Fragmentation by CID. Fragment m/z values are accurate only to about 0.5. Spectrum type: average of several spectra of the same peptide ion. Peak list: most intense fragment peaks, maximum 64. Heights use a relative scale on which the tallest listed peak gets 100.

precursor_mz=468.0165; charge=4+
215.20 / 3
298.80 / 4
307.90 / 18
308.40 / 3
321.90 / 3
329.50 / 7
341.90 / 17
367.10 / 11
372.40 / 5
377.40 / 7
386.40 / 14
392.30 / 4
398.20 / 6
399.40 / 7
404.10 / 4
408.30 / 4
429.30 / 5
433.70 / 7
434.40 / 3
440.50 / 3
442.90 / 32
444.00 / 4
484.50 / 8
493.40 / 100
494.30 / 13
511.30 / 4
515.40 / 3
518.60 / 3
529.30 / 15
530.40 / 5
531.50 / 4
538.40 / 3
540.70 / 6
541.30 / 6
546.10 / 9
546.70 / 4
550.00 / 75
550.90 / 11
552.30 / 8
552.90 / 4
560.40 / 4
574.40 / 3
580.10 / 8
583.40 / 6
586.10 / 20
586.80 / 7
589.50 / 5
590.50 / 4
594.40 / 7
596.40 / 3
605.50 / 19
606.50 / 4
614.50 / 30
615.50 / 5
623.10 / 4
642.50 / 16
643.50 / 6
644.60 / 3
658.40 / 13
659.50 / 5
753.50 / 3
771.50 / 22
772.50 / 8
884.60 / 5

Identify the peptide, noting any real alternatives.
ITRGTIEITSDVHLVSK, 99%

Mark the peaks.
583.40	y5
341.90	y6^2+
550.00	y10^2+
367.10	y10^3+
614.50	y11^2+
215.20	b2
529.30	b5
642.50	b6
771.50	b7
386.40	b7^2+
594.40	b11^2+
546.10	b15^3+
605.50	y11-18^2+
511.30	b5-18
753.50	b7-18
442.90	y8^2+ or b8^2+
493.40	y9^2+ or b9^2+
530.40	b5 13C
643.50	b6 13C
772.50	b7 13C

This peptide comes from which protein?
Large ribosomal subunit protein uL10 (rpp0, O74864), residues 145 to 161.

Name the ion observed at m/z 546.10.
That's b15^3+ at m/z 546.10, in other words the first 15 residues (ITRGTIEITSDVHLV), charge 3+.

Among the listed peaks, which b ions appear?
b2, b5, b6, b7, b11 and b15.

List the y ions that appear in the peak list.
y5, y6, y10 and y11.